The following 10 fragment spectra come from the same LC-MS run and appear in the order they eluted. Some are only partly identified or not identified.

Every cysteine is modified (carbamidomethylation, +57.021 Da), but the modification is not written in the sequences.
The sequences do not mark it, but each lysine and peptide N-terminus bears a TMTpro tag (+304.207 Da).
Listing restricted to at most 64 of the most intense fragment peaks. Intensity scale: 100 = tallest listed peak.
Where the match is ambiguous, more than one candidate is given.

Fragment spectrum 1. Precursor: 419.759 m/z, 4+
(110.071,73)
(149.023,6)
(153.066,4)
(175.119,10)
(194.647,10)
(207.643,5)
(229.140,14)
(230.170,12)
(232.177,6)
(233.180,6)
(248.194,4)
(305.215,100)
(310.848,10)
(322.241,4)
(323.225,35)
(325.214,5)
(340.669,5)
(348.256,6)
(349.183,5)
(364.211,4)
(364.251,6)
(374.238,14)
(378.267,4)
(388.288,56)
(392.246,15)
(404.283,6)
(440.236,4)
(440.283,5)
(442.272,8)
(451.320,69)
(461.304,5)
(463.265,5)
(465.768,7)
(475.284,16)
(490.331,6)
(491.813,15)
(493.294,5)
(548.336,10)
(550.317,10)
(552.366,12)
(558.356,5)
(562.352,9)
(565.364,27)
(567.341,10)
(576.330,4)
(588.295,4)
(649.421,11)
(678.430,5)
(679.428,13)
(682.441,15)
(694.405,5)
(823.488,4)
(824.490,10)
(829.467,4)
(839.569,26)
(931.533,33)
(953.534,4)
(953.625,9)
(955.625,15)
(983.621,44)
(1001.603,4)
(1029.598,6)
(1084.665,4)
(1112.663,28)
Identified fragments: {"451.32": "y_1", "565.36": "y_2", "694.41": "y_3", "392.25": "b_1", "493.29": "b_2", "550.32": "b_3", "491.81": "b_4²⁺", "548.34": "y_2-NH3", "475.28": "b_2-H2O", "364.25": "a_1", "305.22": "tag ion"}
Peptide call: STGKENK
Assignment confidence: 0.99
Alternatives: n/a

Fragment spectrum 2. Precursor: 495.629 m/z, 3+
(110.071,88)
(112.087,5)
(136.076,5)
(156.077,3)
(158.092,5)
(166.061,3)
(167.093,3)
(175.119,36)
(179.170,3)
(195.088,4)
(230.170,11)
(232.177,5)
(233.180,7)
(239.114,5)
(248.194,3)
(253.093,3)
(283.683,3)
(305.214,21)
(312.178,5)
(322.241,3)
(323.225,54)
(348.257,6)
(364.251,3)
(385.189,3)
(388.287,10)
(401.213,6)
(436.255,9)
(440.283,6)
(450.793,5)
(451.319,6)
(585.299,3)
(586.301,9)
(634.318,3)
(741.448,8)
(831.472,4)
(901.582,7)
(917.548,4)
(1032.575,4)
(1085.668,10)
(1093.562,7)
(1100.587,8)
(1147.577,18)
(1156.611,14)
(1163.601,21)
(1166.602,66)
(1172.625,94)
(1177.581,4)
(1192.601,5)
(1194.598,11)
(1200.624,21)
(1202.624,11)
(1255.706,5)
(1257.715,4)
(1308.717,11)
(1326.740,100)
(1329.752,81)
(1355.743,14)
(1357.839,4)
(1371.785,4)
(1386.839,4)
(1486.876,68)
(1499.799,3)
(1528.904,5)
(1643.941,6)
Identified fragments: {"175.12": "y_1", "401.21": "y_3", "585.30": "y_5", "450.79": "b_2²⁺", "158.09": "y_1-NH3", "440.28": "a_1", "112.09": "imm. R-NH3", "136.08": "imm. Y", "305.21": "tag ion"}
Peptide call: YKPSPER
Assignment confidence: 0.80
Alternatives: n/a

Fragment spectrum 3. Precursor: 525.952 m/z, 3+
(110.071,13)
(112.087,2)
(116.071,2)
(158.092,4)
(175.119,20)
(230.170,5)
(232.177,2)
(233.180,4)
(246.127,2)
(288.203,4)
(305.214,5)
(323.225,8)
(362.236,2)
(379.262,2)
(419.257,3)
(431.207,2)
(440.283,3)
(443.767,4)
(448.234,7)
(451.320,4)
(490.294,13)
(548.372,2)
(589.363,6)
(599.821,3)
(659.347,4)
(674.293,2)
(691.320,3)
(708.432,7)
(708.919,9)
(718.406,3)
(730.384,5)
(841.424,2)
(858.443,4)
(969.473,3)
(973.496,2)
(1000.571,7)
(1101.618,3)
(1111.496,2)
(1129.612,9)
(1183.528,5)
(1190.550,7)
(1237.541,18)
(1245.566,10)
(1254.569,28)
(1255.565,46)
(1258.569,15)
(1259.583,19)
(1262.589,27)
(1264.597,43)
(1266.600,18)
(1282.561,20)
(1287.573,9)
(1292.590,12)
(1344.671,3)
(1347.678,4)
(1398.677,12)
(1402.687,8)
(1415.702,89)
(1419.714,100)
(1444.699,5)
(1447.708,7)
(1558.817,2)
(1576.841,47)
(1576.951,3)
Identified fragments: {"175.12": "y_1", "288.20": "y_2", "659.35": "y_5", "730.38": "y_6", "858.44": "y_7", "362.24": "b_1", "490.29": "b_2", "589.36": "b_3", "718.41": "b_4", "158.09": "y_1-NH3", "969.47": "y_8-H2O", "112.09": "imm. R-NH3", "305.21": "tag ion"}
Peptide call: GQVEQANQELR
Assignment confidence: 0.90
Alternatives: n/a

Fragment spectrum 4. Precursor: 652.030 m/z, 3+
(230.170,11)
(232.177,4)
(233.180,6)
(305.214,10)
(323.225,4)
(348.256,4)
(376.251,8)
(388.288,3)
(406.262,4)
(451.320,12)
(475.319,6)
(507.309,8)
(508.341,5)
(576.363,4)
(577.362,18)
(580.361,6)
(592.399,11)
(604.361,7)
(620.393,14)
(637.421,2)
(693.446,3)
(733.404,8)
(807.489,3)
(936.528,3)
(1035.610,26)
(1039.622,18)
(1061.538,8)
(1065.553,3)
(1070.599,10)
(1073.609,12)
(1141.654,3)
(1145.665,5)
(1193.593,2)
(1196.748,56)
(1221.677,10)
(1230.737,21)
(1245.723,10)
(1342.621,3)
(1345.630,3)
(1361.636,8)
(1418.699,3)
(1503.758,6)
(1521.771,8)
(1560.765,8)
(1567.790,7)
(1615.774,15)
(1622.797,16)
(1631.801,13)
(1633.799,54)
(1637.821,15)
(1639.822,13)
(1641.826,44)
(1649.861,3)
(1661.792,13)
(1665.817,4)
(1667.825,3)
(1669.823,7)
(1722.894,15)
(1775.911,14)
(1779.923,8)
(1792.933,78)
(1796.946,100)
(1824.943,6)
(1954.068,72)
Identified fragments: {"451.32": "y_1", "580.36": "y_2", "693.45": "y_3", "807.49": "y_4", "936.53": "y_5", "1221.68": "y_7", "376.25": "b_1", "475.32": "b_2", "604.36": "b_3", "733.40": "b_4", "1503.76": "b_10", "348.26": "a_1", "576.36": "a_3", "1954.07": "p", "305.21": "tag ion"}
Peptide call: AVEEERENLEK
Assignment confidence: 0.90
Alternatives: n/a

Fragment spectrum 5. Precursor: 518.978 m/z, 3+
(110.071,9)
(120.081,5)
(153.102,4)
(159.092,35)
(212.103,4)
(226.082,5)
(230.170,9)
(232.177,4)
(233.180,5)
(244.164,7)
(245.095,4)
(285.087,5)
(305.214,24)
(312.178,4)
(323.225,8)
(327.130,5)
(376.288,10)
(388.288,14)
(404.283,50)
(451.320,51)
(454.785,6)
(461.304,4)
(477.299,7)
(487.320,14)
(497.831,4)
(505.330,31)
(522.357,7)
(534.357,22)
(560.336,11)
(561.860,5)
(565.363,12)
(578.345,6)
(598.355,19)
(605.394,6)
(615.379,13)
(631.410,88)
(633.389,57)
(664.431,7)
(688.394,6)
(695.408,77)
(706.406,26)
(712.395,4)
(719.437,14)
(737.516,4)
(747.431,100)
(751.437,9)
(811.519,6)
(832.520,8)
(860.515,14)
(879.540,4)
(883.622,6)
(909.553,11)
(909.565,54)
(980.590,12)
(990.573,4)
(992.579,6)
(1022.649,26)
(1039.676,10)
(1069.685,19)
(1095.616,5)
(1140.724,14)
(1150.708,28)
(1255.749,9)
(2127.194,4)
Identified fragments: {"451.32": "y_1", "598.36": "y_2", "695.41": "y_3", "404.28": "b_1", "505.33": "b_2", "633.39": "b_3", "747.43": "b_4", "860.52": "b_5", "534.36": "y_2-CH4SO", "631.41": "y_3-CH4SO", "487.32": "b_2-H2O", "615.38": "b_3-H2O", "376.29": "a_1", "605.39": "a_3", "719.44": "a_4", "832.52": "a_5", "245.10": "int PM(+15.99)", "305.21": "tag ion"}
Peptide call: VTQNLPM(+15.99)K
Assignment confidence: 0.99
Alternatives: n/a

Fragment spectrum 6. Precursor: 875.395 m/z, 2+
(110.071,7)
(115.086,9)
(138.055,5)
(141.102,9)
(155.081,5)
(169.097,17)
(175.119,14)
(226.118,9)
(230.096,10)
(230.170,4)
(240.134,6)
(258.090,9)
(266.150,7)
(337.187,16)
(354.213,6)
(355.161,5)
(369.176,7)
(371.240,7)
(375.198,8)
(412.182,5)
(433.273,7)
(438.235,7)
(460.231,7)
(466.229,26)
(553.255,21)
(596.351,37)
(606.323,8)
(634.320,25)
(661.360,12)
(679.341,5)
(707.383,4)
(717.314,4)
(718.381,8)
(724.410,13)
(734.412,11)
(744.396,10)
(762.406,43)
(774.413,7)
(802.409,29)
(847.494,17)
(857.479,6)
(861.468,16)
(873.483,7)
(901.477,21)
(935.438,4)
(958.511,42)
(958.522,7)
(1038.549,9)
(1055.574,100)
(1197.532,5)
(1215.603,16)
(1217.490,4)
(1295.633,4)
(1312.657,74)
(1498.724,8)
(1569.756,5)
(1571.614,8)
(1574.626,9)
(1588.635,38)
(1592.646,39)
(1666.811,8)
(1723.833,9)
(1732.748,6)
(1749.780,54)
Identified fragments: {"175.12": "y_1", "553.26": "y_4", "1217.49": "y_10", "935.44": "b_6", "1197.53": "b_8", "1749.78": "p"}
Peptide call: NNSGEEFDCAFR
Assignment confidence: 0.90
Alternatives: n/a

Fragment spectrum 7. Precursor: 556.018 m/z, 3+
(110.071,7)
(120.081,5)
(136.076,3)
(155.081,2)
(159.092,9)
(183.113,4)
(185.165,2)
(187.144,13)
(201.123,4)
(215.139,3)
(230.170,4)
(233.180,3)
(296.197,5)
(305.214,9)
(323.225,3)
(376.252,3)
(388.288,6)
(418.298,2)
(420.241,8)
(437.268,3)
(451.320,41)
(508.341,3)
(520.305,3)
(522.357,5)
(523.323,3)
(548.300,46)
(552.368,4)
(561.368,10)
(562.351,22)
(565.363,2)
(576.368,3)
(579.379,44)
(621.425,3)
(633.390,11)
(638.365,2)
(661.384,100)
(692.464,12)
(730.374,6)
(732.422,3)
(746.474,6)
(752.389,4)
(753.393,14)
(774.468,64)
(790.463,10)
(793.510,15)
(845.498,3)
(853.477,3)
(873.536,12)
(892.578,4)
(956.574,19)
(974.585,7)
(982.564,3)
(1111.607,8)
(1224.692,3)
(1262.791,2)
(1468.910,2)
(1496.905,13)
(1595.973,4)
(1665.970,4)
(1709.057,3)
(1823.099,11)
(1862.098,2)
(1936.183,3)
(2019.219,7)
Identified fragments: {"451.32": "y_1", "579.38": "y_2", "692.46": "y_3", "793.51": "y_4", "892.58": "y_5", "420.24": "b_1", "548.30": "b_2", "661.38": "b_3", "774.47": "b_4", "873.54": "b_5", "974.59": "b_6", "561.37": "y_2-H2O", "562.35": "y_2-NH3", "956.57": "b_6-H2O", "520.31": "a_2", "633.39": "a_3", "746.47": "a_4", "183.11": "int VT-H2O", "187.14": "int TI-CO", "201.12": "int VT", "215.14": "int TI", "305.21": "tag ion"}
Peptide call: DQLLVTIQK
Assignment confidence: 0.99
Alternatives: n/a

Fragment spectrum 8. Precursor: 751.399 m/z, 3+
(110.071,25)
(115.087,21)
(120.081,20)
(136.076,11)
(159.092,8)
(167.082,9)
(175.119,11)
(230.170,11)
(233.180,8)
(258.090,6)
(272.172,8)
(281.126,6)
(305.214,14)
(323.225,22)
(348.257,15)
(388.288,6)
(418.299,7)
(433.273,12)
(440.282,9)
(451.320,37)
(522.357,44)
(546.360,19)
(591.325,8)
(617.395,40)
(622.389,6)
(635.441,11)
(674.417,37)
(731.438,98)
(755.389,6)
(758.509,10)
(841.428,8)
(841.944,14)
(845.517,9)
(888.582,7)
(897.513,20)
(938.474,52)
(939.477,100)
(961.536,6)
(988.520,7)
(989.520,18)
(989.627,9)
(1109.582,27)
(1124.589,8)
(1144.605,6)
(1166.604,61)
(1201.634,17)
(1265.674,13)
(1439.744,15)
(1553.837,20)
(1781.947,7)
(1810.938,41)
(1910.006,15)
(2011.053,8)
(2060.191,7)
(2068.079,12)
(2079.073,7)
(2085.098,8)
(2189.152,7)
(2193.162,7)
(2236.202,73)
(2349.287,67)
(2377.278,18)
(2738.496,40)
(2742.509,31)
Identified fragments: {"175.12": "y_1", "272.17": "y_2", "591.33": "y_5", "841.43": "y_7", "938.47": "y_8", "433.27": "b_1", "546.36": "b_2", "617.40": "b_3", "674.42": "b_4", "731.44": "b_5", "988.52": "b_7", "1144.61": "b_9", "1201.63": "b_10", "120.08": "imm. F", "136.08": "imm. Y", "305.21": "tag ion"}
Peptide call: QLAGGPCVGGLPSYATFPR
Assignment confidence: 0.99
Alternatives: n/a

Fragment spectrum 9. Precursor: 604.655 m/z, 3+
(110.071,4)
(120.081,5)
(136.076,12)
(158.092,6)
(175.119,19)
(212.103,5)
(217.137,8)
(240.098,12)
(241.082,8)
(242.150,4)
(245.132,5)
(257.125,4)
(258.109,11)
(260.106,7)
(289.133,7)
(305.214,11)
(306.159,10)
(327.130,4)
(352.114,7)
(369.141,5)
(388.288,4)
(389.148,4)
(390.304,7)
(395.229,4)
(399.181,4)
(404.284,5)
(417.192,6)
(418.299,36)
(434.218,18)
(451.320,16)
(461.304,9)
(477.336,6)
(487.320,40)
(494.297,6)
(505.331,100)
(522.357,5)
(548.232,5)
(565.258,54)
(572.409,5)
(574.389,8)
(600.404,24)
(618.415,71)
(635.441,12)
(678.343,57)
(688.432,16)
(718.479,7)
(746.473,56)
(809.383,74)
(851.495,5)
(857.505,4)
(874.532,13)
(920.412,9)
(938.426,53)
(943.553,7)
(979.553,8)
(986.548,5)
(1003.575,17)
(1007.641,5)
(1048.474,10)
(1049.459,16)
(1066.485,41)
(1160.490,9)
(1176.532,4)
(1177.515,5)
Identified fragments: {"175.12": "y_1", "306.16": "y_2", "434.22": "y_3", "565.26": "y_4", "678.34": "y_5", "809.38": "y_6", "938.43": "y_7", "1066.49": "y_8", "418.30": "b_1", "505.33": "b_2", "618.42": "b_3", "746.47": "b_4", "874.53": "b_5", "1003.58": "b_6", "158.09": "y_1-NH3", "289.13": "y_2-NH3", "417.19": "y_3-NH3", "548.23": "y_4-NH3", "920.41": "y_7-H2O", "1048.47": "y_8-H2O", "1049.46": "y_8-NH3", "1176.53": "y_9-H2O", "1177.52": "y_9-NH3", "487.32": "b_2-H2O", "600.40": "b_3-H2O", "857.51": "b_5-NH3", "986.55": "b_6-NH3", "390.30": "a_1", "477.34": "a_2", "718.48": "a_4", "217.14": "int ML-CO", "240.10": "int QE-H2O", "242.15": "int LQ", "245.13": "int ML", "257.13": "int QQ", "258.11": "int QE", "260.11": "int MQ", "389.15": "int QEM", "305.21": "tag ion"}
Peptide call: LSLQQEMLMQMR
Assignment confidence: 0.99
Alternatives: n/a

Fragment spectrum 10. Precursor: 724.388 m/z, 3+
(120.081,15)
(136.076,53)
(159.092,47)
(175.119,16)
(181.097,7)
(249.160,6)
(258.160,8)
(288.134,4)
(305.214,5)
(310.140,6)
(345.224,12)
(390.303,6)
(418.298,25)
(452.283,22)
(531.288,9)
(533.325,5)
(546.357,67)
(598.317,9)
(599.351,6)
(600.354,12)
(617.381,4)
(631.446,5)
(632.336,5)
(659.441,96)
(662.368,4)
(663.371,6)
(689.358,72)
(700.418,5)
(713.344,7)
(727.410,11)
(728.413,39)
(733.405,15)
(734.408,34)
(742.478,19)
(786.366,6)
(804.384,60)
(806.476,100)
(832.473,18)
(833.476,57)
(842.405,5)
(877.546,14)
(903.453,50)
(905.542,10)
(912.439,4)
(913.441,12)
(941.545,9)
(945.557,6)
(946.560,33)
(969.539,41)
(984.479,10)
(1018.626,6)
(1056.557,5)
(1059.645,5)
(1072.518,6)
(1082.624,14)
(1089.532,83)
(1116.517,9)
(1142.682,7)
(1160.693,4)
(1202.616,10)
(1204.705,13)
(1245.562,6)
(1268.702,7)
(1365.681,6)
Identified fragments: {"175.12": "y_1", "345.22": "y_3", "531.29": "y_5", "632.34": "y_6", "689.36": "y_7", "804.38": "y_8", "903.45": "y_9", "1089.53": "y_10", "1202.62": "y_11", "1365.68": "y_12", "418.30": "b_1", "546.36": "b_2", "659.44": "b_3", "806.48": "b_4", "969.54": "b_5", "1082.62": "b_6", "1268.70": "b_7", "786.37": "y_8-H2O", "742.48": "b_4-CH4SO", "905.54": "b_5-CH4SO", "1018.63": "b_6-CH4SO", "1204.71": "b_7-CH4SO", "390.30": "a_1", "631.45": "a_3", "941.55": "a_5", "136.08": "imm. Y", "159.09": "imm. W", "305.21": "tag ion"}
Peptide call: IQLM(+15.99)YIWVDGTGEGLR
Assignment confidence: 0.99
Alternatives: n/a

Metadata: In terms of species, the sample is from Rattus norvegicus. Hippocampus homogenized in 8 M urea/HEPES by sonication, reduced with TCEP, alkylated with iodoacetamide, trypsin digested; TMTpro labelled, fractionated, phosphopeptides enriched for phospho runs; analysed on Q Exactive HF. Experimental condition: material: hippocampus; time: aged (70 weeks old at start); tmt mix: ethanol gavage and water gavage rats; fraction: 10. Peptides were produced with trypsin as the protease. Instrument | Q Exactive HF.